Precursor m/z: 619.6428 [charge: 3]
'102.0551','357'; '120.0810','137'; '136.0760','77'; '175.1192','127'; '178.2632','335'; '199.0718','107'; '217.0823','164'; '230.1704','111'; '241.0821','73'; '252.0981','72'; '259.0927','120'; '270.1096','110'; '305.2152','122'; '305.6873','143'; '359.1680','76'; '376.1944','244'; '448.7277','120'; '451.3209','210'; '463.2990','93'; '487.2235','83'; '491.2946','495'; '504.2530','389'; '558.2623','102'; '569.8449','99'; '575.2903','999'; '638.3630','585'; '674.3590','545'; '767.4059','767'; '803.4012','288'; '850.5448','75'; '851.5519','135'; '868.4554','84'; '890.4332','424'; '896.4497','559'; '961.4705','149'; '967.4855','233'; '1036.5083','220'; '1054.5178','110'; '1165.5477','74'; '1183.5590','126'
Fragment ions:
102.0551	imm E
120.0810	imm F
175.1192	y(1)
199.0718	internal-SE-H2O
217.0823	internal-SE
241.0821	internal-EE-H2O
259.0927	internal-EE
305.2152	cleaved tag
359.1680	y(3)-NH3
376.1944	y(3)
463.2990	a(1)
487.2235	y(4)-NH3
491.2946	b(1)
504.2530	y(4)
558.2623	y(5)-NH3
575.2903	y(5)
638.3630	b(2)
674.3590	y(6)
767.4059	b(3)
803.4012	y(7)
868.4554	a(4)
890.4332	y(8)
896.4497	b(4)
961.4705	y(9)
967.4855	b(5)
1036.5083	b(6)-H2O
1054.5178	b(6)
1165.5477	b(7)-H2O
1183.5590	b(7)
Putative peptide: (+304.21)-WFEEASEVAQSNR
Posterior probability: 99%
Modifications: a TMTpro tag on the N-terminus; Error: +2.2 ppm; Cleavages seen: 11 of 12; From protein: DDB1- and CUL4-associated factor 6 (Dcaf6, Q9DC22); Location: 352-364; Order not shown by the fragments: S11-N12

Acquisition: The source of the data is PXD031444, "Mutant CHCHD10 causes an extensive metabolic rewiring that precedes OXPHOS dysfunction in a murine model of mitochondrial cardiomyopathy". Sample source (organism): Mus musculus. The sample: material: heart. Protein cleavage by trypsin. Run on Orbitrap Fusion Lumos, fragmented with HCD.